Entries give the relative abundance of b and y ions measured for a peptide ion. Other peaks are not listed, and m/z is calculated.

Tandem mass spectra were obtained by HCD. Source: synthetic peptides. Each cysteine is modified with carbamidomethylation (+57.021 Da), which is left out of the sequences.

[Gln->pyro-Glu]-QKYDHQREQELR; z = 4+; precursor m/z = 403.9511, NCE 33
mass=175.119;height=41 <y1>
mass=240.134;height=27 <b2>
mass=288.203;height=74 <y2>
mass=313.819;height=1 <b7+++>
mass=328.145;height=9 <b5++>
mass=356.833;height=2 <b8+++>
mass=365.860;height=58 <y8+++>
mass=392.175;height=5 <b6++>
mass=399.520;height=3 <b9+++>
mass=403.198;height=13 <b3>
mass=404.202;height=68 <y9+++>
mass=415.728;height=32 <y6++>
mass=417.246;height=20 <y3>
mass=442.534;height=2 <b10+++>
mass=458.557;height=33 <y10+++>
mass=470.225;height=4 <b7++>
mass=479.757;height=100 <y7++>
mass=518.225;height=15 <b4>
mass=534.747;height=6 <b8++>
mass=545.304;height=12 <y4>
mass=548.286;height=44 <y8++>
mass=598.776;height=5 <b9++>
mass=605.800;height=29 <y9++>
mass=655.283;height=9 <b5>
mass=663.297;height=2 <b10++>
mass=674.347;height=10 <y5>
mass=687.331;height=5 <y10++>

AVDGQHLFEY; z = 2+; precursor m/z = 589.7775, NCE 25
mass=171.113;height=39 <b2>
mass=182.081;height=56 <y1>
mass=286.140;height=8 <b3>
mass=311.124;height=7 <y2>
mass=458.192;height=2 <y3>
mass=499.241;height=8 <b9++>
mass=504.725;height=3 <y8++>
mass=554.259;height=3 <y9++>
mass=608.279;height=5 <b6>
mass=708.335;height=5 <y5>
mass=721.363;height=16 <b7>
mass=868.431;height=35 <b8>
mass=893.415;height=16 <y7>
mass=997.474;height=56 <b9>
mass=1008.442;height=100 <y8>
mass=1107.510;height=3 <y9>

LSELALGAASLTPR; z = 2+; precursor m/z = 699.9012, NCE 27
mass=175.119;height=1 <y1>
mass=201.123;height=6 <b2>
mass=272.172;height=17 <y2>
mass=330.166;height=26 <b3>
mass=373.219;height=17 <y3>
mass=443.250;height=10 <b4>
mass=486.303;height=13 <y4>
mass=514.287;height=27 <b5>
mass=573.336;height=19 <y5>
mass=627.371;height=9 <b6>
mass=644.373;height=25 <y6>
mass=684.393;height=3 <b7>
mass=715.410;height=19 <y7>
mass=755.430;height=4 <b8>
mass=772.431;height=100 <y8>
mass=826.467;height=2 <b9>
mass=885.515;height=47 <y9>
mass=913.499;height=1 <b10>
mass=956.552;height=30 <y10>
mass=1069.636;height=7 <y11>
mass=1198.679;height=2 <y12>